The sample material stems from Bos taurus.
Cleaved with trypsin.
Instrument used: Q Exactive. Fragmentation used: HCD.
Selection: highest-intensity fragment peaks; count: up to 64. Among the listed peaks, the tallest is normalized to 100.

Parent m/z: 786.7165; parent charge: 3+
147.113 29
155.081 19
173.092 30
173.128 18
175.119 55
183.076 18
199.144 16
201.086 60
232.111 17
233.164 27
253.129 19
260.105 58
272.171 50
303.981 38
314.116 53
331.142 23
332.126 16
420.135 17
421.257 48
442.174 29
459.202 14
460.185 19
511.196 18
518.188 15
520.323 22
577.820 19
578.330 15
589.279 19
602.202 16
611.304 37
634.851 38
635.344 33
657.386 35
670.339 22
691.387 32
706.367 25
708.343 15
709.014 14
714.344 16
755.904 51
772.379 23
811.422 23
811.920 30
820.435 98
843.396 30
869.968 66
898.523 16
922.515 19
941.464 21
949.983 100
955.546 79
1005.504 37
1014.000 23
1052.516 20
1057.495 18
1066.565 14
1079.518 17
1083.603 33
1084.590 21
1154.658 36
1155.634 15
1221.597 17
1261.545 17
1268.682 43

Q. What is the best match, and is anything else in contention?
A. EAMQC(+57.02)VEELNAQGLQHVFVR [99%]

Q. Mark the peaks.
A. y_1 175.12, y_3 421.26, y_4 520.32, y_5 657.39, y_7 898.52, y_8 955.55, y_9 1083.60, y_10 1154.66, y_10^2 577.82, y_11 1268.68, y_11^2 634.85, y_12^2 691.39, y_13^2 755.90, y_14^2 820.44, y_15^2 869.97, y_16^2 949.98, y_17^2 1014.00, y_18^2 1079.52, b_2 201.09, b_3 332.13, b_4 460.19, y_9-NH3 1066.57, y_14-H2O^2 811.42, y_14-NH3^2 811.92, y_16-NH3^2 941.46, y_17-NH3^2 1005.50, b_2-H2O 183.08, b_3-H2O 314.12, b_4-H2O 442.17, b_5-H2O 602.20, a_2 173.09, internal MQ-CO 232.11, internal MQ 260.11, internal AMQ 331.14, internal MQC(+57.02) 420.14, internal C(+57.02)VEE 518.19

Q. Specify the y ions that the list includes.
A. y1, y3, y4, y5, y7, y8, y9, y10, y11, y12, y13, y14, y15, y16, y17 and y18.